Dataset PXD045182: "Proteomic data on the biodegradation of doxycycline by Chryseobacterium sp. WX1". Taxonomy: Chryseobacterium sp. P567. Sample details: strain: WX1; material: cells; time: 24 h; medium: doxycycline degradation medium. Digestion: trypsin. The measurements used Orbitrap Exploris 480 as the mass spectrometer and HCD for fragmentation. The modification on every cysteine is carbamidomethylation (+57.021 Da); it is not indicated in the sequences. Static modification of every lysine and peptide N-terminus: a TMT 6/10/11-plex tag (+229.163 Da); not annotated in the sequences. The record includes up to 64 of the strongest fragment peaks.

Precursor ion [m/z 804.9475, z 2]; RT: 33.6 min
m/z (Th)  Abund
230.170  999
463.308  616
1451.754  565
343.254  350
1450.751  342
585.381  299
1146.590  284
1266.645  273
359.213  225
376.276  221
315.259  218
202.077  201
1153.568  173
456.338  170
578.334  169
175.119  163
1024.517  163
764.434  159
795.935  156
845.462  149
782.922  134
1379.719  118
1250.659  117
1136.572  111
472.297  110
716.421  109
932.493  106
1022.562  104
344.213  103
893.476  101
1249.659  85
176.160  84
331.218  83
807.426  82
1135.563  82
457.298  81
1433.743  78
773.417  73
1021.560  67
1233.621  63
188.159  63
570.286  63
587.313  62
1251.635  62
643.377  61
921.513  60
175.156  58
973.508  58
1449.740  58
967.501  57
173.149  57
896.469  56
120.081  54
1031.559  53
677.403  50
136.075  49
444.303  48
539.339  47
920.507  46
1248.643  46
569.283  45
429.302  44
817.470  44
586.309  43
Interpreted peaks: whole tag at 230.170, a1 at 315.259, b1 at 343.254, y1 at 376.276, b2 at 456.338, y2 at 463.308, y3 at 578.334, b3 at 585.381, y4 at 677.403, b4 at 716.421, y5 at 764.434, a5 at 817.470, b5 at 845.462, y6 at 893.476, b6 at 932.493, y7 at 1024.517, b7 at 1031.559, b8 at 1146.590, y8 at 1153.568, b9 at 1233.621, y9-H2O at 1248.643, y9 at 1266.645
Possible sequences: {"ILEMESVDSK": "very strong, 99%"}
Molecular formula: C64[13C]8H123N13[15N]2O23S; Calculated monoisotopic mass: 1607.8846 Da; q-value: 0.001; Protein: Methyltransferase (EU348_02580, A0A411DIB0); Protein positions: 328-337